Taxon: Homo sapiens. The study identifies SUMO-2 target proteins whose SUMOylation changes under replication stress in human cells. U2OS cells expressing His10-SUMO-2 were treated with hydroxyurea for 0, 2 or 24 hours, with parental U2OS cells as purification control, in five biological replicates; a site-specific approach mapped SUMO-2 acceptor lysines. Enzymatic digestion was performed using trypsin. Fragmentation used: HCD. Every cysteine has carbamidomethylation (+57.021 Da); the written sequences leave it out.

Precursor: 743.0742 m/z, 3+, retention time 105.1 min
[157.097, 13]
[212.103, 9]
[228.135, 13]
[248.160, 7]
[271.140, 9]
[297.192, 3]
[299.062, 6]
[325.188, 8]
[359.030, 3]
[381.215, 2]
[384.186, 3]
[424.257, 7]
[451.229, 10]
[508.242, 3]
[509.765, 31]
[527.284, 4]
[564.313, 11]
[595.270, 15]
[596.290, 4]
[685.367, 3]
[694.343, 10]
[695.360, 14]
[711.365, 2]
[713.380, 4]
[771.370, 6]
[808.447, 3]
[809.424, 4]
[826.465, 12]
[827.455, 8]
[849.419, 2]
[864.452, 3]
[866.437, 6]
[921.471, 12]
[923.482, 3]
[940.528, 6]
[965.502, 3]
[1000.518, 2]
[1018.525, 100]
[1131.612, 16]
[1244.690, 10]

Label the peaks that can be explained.
248.16 is y2 +TK; 508.24 is y4 +ME; 595.27 is y5 +S; 694.34 is y6 +V; 864.45 is y8 +GL; 921.47 is y9 +G; 1018.53 is y10 +P; 509.77 is y10++; 1131.61 is y11 +L; 1244.69 is y12 +I; 157.10 is b1 +[+43.0058]-L; 271.14 is b2 +N; 1000.52 is y10-H2O; 451.23 is b4-H2O; 564.31 is b5-H2O; 866.44 is b8-H2O; 965.50 is b9-H2O; 212.10 is NP internal; 228.14 is GGL internal; 325.19 is LPGG internal; 424.26 is PGGLV internal; 527.28 is PTLSQ internal

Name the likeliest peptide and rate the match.
1) [+43.0058]-LNPTLSQSVILPGGLVSMETK, probability 0.99